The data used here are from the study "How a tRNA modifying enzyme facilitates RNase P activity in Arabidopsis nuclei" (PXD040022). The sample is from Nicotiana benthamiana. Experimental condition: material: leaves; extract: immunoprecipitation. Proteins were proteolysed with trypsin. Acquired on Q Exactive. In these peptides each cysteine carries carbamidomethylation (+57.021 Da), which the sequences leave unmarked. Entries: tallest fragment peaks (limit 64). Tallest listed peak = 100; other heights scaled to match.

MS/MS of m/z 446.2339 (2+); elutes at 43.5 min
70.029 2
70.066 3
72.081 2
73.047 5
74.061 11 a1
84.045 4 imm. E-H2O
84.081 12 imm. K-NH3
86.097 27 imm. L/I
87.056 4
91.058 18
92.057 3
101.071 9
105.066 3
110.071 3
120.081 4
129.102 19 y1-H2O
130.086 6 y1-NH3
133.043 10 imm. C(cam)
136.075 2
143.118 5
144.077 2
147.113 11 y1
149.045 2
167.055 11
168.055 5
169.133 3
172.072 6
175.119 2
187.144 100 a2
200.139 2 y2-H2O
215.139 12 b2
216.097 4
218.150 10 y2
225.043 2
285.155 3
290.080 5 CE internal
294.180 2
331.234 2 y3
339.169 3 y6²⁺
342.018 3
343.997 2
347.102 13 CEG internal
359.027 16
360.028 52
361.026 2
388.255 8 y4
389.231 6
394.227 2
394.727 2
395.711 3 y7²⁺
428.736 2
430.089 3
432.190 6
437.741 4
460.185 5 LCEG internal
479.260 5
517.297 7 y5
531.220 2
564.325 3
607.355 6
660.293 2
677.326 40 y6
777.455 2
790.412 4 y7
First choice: TLCEGIAK
ID confidence: secure
Lower-ranked matches: none found
Elemental formula: C37H66N10O13S | Precursor mass error: +0.1 ppm | Backbone bonds with an ion: 7 of 7 | Measured neutral mass: 890.453 Da | Order not shown by the fragments: none